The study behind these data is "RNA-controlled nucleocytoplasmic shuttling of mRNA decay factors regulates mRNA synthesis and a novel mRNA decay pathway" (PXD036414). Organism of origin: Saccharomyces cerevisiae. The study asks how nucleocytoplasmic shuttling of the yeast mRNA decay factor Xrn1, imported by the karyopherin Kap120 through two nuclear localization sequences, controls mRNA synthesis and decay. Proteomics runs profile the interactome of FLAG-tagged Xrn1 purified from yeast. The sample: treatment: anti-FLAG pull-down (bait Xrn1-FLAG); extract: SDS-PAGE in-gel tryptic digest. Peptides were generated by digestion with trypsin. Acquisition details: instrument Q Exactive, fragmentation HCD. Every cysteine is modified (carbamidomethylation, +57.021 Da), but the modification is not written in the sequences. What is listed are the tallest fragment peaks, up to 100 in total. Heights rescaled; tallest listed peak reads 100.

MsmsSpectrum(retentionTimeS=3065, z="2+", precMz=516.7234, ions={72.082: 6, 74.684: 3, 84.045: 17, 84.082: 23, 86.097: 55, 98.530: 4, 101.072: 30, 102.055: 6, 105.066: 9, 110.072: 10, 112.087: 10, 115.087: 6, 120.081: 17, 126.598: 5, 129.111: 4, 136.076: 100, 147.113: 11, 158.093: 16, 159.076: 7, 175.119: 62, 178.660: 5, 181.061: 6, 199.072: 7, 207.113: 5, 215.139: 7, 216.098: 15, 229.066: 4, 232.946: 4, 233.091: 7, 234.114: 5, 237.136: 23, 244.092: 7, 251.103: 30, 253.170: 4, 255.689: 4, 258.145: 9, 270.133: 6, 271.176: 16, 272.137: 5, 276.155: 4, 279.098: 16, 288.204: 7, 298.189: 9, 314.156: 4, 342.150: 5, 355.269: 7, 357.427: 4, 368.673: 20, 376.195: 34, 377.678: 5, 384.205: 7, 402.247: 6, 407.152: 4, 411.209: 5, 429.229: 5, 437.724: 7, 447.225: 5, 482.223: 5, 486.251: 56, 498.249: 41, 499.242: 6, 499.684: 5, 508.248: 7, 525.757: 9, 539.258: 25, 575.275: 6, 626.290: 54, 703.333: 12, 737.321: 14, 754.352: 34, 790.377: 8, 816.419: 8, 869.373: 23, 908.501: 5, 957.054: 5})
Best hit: YDQSYGGSR
Confidence: almost certain, 99%
Elemental formula: C43H61N13O17; Precursor error: +1.4 ppm; Share of listed intensity explained: 49%; Bond coverage: 6 of 8; From protein: Serine/arginine (SR)-type shuttling mRNA binding protein GBP2 (GBP2, P25555); Location: 59-67; Species: Saccharomyces cerevisiae; Precursor neutral mass: 1031.432 Da; Order not fixed by the main ion series: G6-S8
Ions assigned: {"84.045": "Imm-Q-NH3", "101.072": "Imm-Q", "112.087": "Imm-R-NH3", "136.076": "Imm-Y", "158.093": "y1-NH3", "175.119": "y1", "216.098": "internal-QS", "244.092": "internal-DQ", "251.103": "a2", "270.133": "y5²⁺", "279.098": "b2", "368.673": "y7-H2O²⁺", "376.195": "y4", "377.678": "y7²⁺", "539.258": "y5", "626.290": "y6", "737.321": "y7-NH3", "754.352": "y7", "869.373": "y8"}